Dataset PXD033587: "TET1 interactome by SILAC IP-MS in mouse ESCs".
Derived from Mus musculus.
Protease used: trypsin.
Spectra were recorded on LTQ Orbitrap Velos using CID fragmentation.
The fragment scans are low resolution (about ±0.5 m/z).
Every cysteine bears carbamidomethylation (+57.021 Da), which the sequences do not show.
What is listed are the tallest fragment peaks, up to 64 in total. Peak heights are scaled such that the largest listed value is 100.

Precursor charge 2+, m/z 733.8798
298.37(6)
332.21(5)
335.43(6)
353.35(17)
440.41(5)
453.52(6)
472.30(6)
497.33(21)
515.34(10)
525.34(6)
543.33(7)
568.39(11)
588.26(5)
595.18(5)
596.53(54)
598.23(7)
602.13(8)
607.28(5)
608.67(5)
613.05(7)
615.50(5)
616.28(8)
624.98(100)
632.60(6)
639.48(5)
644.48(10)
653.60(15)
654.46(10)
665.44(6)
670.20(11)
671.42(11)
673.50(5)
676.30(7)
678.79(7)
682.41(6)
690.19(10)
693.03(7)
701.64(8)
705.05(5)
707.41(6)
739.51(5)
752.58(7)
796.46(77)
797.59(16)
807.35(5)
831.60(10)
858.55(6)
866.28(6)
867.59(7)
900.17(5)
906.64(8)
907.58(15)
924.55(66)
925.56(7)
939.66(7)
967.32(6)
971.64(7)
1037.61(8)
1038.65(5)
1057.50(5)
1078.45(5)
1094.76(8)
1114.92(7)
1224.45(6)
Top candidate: AFGPGLQGGNAGSPAR[+10.0083]
Assignment confidence: 0.99
Other candidates: n/a
Modifications: a heavy SILAC label on R16
Explained intensity: 61%
Bond coverage: 12 of 15
Taxon: Mus musculus
Precursor neutral mass: 1465.745 Da
Order not fixed by the main ion series: A1-F2, P14-R16
Assignments:
y3: 353.35
y4: 440.41
y5: 497.33
a6: 515.34
b6-H2O: 525.34
b6: 543.33
y6: 568.39
y13^2+: 596.53
y14^2+: 624.98
y7-NH3: 665.44
b7: 671.42
y7: 682.41
y8: 739.51
y9: 796.46
y9 isotope: 797.59
y10-NH3: 907.58
y10: 924.55
y10 isotope: 925.56
y11: 1037.61
y11 isotope: 1038.65
y12: 1094.76